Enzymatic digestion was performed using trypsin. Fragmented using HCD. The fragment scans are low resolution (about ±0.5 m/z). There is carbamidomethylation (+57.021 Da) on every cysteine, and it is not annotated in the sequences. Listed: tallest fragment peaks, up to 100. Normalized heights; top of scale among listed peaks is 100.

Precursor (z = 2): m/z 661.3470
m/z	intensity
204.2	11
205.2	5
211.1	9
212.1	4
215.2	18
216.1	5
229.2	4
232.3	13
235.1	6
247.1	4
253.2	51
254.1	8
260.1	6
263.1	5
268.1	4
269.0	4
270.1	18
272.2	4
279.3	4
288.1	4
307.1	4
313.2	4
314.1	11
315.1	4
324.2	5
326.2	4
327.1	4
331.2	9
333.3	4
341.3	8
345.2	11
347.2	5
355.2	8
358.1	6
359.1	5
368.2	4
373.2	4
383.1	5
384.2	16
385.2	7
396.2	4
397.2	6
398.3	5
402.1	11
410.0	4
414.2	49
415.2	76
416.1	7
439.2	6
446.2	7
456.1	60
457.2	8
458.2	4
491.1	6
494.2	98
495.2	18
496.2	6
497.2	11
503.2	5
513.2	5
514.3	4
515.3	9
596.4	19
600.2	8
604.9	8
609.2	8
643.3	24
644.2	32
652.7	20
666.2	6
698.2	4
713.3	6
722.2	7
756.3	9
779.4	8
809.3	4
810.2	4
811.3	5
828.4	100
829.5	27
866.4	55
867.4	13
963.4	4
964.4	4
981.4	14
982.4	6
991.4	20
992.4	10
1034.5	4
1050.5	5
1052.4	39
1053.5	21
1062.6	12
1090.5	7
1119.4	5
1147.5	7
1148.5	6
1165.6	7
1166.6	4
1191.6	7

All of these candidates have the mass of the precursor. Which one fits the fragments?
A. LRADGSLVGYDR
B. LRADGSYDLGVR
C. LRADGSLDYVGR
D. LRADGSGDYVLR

Option C, LRADGSLDYVGR. Matching b and y ions: 15 for A, 16 for B, 23 for C and 15 for D.

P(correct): 99%
Fragment matches: y2-NH3 at 215.2; y2 at 232.3; b2-NH3 at 253.2; b2 at 270.1; y3-NH3 at 314.1; b3-NH3 at 324.2; y3 at 331.2; b3 at 341.3; b8²⁺ at 415.2; b4-NH3 at 439.2; b4 at 456.1; b4 13C at 457.2; y4 at 494.2; b5 at 513.2; b6 at 600.2; y5 at 609.2; b7 at 713.3; b8-NH3 at 811.3; b8 at 828.4; b8 13C at 829.5; y8 at 866.4; y8 13C at 867.4; y9-NH3 at 964.4; y9 at 981.4; y9 13C at 982.4; b9 at 991.4; b9 13C at 992.4; y10-H2O at 1034.5; y10 at 1052.4; y10 13C at 1053.5; b10 at 1090.5; b11 at 1147.5; y11-NH3 at 1191.6